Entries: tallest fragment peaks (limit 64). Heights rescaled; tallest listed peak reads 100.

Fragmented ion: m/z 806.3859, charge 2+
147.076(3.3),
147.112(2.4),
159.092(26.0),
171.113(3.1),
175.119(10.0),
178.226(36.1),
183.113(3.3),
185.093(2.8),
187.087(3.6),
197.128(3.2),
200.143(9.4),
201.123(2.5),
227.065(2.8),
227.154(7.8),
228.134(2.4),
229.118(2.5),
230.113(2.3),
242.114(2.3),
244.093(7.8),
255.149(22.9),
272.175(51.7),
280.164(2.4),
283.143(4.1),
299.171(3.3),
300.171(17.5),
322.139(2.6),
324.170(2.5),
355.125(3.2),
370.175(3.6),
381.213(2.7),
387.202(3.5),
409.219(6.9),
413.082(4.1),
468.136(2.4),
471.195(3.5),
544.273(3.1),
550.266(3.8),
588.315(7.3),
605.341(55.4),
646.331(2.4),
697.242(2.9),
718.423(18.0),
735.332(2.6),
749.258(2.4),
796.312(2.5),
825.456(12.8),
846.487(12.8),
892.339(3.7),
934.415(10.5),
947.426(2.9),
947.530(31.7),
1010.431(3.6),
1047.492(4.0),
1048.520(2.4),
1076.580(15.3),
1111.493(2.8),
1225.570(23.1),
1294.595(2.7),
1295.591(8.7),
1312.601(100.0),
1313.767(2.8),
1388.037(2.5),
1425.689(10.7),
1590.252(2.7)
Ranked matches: {"WLSC(+45.99)ETQLPVSFR": "99%"}
Elemental formula: C72H110N18O20S2
Mass error: -0.8 ppm
Protein match: U5 small nuclear ribonucleoprotein 200 kDa helicase (Snrnp200, Q6P4T2)
Position in protein: 1275-1287
Fragment annotation:
1312.60 → y11
605.34 → y5
272.18 → a2
947.53 → y8
159.09 → Imm-W
1225.57 → y10
718.42 → y6
300.17 → b2
1076.58 → y9
846.49 → y7
1425.69 → y12
175.12 → y1
588.32 → y5-NH3
409.22 → y3
387.20 → b3
183.11 → internal-LS-H2O
197.13 → internal-PV
1294.60 → y11-H2O
201.12 → internal-LS
230.11 → internal-TQ

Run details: The biological source of the sample is Mus musculus. Sample details: strain: TSGFP trophoblast stem cell line; material: trophoblast stem cells; genotype: Tbl1x-3xFlag overexpression; treatment: PD0325901; dose: 3 µM; extract: anti-FLAG co-immunoprecipitation of nuclear extract, on-bead digest; method: Orbitrap Fusion Lumos. Cleavage enzyme: trypsin. The fragments were produced by HCD.